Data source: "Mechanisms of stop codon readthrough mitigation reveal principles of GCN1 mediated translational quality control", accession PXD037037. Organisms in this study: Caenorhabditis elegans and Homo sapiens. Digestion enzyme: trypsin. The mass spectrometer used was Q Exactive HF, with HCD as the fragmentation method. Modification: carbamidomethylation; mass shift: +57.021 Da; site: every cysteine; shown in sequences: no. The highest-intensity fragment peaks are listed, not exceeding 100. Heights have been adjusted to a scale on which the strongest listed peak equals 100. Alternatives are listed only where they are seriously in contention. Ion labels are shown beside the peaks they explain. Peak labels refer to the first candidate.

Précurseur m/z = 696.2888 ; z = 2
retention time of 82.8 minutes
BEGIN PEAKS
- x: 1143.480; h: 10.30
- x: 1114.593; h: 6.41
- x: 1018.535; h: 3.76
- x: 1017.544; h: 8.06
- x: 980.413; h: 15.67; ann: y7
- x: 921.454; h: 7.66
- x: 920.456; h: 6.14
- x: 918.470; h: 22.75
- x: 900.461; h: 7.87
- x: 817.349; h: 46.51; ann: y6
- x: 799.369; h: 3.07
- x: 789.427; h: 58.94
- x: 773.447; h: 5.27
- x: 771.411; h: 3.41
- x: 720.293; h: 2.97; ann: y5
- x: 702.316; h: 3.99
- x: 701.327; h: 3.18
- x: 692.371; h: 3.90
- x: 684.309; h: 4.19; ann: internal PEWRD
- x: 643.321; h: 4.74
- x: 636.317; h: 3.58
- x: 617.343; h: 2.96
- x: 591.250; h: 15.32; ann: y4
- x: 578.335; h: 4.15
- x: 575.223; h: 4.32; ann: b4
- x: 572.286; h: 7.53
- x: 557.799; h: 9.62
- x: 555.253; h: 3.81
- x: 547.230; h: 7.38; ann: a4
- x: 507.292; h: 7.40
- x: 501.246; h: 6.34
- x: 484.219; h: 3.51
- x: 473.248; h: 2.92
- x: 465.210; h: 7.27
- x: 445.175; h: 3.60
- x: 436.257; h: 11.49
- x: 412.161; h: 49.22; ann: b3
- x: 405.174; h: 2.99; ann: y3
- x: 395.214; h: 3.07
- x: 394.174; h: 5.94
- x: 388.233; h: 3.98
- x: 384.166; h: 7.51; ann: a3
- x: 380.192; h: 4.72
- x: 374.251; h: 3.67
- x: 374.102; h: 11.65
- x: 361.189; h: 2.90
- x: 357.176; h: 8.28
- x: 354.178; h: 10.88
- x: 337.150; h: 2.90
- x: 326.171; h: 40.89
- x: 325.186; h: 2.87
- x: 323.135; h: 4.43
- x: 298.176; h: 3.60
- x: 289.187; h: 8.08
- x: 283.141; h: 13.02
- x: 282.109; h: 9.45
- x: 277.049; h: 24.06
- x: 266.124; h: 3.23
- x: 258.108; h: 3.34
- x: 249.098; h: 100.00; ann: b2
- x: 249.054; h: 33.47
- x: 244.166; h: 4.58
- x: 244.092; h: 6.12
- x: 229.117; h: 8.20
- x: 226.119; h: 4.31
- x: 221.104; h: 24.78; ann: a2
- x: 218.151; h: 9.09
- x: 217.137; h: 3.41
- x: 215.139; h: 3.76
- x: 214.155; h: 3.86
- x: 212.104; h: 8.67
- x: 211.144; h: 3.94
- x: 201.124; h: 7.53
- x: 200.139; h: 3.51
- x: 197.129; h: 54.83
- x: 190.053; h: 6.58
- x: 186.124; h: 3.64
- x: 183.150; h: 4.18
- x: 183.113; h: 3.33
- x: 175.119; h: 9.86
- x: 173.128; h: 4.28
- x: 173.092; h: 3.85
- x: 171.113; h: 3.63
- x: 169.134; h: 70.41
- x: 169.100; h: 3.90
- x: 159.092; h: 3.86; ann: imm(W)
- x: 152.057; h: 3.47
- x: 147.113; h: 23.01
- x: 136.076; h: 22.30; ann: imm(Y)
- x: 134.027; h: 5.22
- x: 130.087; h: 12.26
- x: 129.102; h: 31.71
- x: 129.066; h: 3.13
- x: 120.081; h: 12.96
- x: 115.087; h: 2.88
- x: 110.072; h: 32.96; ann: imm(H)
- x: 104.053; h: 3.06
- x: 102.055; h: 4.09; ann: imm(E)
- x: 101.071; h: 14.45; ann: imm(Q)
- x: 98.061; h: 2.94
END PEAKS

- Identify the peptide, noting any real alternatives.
  [-17.0265]-QHYYPEWRDD
Confidence: secure, 99%

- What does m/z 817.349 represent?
  The peak at m/z 817.349 is y6: the last 6 residues (PEWRDD), charge 1+.

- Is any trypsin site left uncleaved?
  1; cleavage was missed after R8.

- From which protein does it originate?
  GST_C_6 domain-containing protein (C25H3.7, Q8MQC1, Caenorhabditis elegans), residues 266 to 275.

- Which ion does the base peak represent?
  Ion: b2. m/z: 249.098. Corresponds to the first 2 residues (QH), charge 1+.